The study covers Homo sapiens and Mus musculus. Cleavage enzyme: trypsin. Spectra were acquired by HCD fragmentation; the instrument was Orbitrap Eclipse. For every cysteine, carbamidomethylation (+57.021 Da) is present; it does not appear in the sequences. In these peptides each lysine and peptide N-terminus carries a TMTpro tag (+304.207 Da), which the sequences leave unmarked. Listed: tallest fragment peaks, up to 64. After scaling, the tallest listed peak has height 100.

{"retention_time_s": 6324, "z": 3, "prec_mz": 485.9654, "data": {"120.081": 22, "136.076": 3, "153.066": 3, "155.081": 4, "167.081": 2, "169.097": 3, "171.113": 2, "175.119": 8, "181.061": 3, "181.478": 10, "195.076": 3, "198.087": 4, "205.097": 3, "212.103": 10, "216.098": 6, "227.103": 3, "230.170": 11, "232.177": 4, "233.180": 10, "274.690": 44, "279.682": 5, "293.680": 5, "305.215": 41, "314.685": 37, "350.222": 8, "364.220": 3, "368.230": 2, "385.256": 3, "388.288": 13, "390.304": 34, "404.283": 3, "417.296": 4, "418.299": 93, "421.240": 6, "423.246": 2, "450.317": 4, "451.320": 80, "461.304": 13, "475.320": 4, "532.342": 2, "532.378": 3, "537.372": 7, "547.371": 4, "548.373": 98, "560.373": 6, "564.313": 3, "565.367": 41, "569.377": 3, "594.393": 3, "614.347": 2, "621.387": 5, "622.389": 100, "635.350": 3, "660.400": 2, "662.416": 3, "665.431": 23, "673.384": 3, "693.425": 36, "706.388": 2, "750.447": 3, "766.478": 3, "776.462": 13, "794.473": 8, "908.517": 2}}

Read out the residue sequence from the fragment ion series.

Neutral mass 1454.874 Da (precursor m/z 485.9654, 3+).

Reading from the C-terminal end, the y series starts at water plus a proton (19.018):
y1 451.320: +432.302 = K(+304.21)
y2 548.373: +97.053 = P
y3 662.416: +114.043 = N
From the last y ion to the intact peptide (MH+): 793.47 = a gap, left open

With a proton (1.007) as the starting point, the b ladder from the N-terminus reads:
b1 418.299: +417.292 = L/I with the terminal +304.21
b2 565.367: +147.068 = F
b3 622.389: +57.022 = G
b4 693.425: +71.036 = A
b5 794.473: +101.048 = T
b6 908.517: +114.044 = N
Beyond the last b ion, up to the whole peptide (MH+, less water): 529.35 = a gap, perhaps K(+304.21) + P

The sequence assigned to this spectrum is LFGATNPK, and its computed mass is 1454.874 Da. The ladders do not distinguish L from I.

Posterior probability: 99%
Peak annotations:
  451.320 y1
  548.373 y2
  274.690 y2^2+
  662.416 y3
  418.299 b1
  565.367 b2
  622.389 b3
  693.425 b4
  794.473 b5
  908.517 b6
  776.462 b5-18
  390.304 a1
  537.372 a2
  594.393 a3
  665.431 a4
  766.478 a5
  198.087 internal TN-18
  205.097 internal FG
  212.103 internal NP
  216.098 internal TN
  120.081 Imm-F
  305.215 intact tag